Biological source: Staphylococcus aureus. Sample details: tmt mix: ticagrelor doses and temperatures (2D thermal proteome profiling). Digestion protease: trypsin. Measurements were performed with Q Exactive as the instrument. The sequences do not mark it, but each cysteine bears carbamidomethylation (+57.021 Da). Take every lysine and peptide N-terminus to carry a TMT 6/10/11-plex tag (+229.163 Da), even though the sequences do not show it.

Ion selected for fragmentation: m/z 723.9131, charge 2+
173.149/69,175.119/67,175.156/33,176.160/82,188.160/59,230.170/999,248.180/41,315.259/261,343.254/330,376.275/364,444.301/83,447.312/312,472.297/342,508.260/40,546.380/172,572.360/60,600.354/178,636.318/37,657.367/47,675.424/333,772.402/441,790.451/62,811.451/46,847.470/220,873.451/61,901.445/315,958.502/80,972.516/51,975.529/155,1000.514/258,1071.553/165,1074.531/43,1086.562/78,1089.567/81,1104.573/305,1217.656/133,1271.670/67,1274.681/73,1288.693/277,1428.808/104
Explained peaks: 376.275: y1 +K | 447.312: y2 +A | 546.380: y3 +V | 675.424: y4 +E | 790.451: y5 +D | 847.470: y6 +G | 975.529: y7 +Q | 1104.573: y8 +E | 343.254: b1 +I | 472.297: b2 +E | 600.354: b3 +Q | 772.402: b5 +GD | 901.445: b6 +E | 1000.514: b7 +V | 1071.553: b8 +A | 958.502: y7-NH3 | 1086.562: y8-H2O | 315.259: a1 | 444.301: a2 | 572.360: a3 | 873.451: a6 | 972.516: a7 | 230.170: intact tag
Top hit: IEQGDEVAK 0.99
Molecular formula: C57[13C]8H109N13[15N]2O21 | Precursor error: -1.0 ppm | Explained intensity: 81% | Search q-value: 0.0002 | Organism: Staphylococcus aureus | Observed mass: 1445.812 Da | Residues whose order the peaks leave open: none